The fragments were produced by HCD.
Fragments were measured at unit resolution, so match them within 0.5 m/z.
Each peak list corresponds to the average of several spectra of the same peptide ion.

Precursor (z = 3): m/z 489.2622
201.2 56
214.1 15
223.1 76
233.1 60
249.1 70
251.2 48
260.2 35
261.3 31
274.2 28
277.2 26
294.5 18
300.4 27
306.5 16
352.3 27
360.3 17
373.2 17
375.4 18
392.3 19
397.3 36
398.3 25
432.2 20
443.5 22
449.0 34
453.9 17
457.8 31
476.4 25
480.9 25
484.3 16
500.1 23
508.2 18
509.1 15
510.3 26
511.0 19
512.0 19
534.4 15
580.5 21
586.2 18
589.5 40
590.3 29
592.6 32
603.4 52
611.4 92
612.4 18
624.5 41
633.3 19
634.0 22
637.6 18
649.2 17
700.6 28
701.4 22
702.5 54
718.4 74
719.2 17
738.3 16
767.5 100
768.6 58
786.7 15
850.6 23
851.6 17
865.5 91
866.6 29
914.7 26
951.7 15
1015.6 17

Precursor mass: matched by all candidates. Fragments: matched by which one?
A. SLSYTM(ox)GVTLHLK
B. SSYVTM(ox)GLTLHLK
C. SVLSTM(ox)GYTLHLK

A
How many b and y ions match? 14 for A, 6 for B and 7 for C.

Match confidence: 99%
Peak labels:
201.2	b2
260.2	y2
397.3	y3
457.8	y8 2+
508.2	y9 2+
510.3	y4
611.4	y5
612.4	y5 isotope
633.3	y11 2+
738.3	b7-H2O
767.5	y7
768.6	y7 isotope
914.7	y8
1015.6	y9